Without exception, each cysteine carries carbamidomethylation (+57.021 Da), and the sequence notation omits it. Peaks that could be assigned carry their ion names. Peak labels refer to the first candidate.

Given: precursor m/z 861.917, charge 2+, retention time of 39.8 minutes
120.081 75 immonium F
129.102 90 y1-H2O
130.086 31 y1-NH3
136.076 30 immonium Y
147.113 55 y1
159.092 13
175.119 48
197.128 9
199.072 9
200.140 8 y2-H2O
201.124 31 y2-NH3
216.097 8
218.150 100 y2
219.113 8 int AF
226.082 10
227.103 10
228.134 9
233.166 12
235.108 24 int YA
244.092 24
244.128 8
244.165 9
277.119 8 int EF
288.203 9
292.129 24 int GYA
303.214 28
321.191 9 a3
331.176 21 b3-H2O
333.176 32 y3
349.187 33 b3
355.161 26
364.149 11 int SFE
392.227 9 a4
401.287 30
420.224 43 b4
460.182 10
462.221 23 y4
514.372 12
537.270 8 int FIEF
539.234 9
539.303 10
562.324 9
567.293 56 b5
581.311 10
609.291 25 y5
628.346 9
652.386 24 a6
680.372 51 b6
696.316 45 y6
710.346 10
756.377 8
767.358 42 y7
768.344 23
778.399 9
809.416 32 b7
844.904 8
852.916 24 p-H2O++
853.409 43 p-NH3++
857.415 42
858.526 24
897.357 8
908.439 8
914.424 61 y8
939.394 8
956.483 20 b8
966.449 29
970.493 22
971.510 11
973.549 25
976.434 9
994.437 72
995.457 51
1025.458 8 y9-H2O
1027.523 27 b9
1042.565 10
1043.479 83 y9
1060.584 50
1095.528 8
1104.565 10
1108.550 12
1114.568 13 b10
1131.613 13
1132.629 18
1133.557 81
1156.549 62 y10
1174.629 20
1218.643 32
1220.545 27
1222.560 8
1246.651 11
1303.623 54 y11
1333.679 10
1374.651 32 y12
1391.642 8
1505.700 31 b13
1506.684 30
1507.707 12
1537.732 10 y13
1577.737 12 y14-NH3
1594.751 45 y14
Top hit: KGYAFIEFASFEDAK
Posterior probability: 90%
Could also be: none in contention
Elemental formula: C82H115N17O24
Calculated monoisotopic mass: 1721.8301 Da
Intensity explained: 58%
Bonds covered: 14 of 14
Order taken from the database: none

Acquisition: The sample derives from Homo sapiens. Conditions of this sample: run type: fraction series; strain: Hep3B; material: cells; health: hepatocellular carcinoma; method: Q Exactive, data-dependent LC-MS/MS; fraction: fraction 9. Note that fragmentation was by HCD.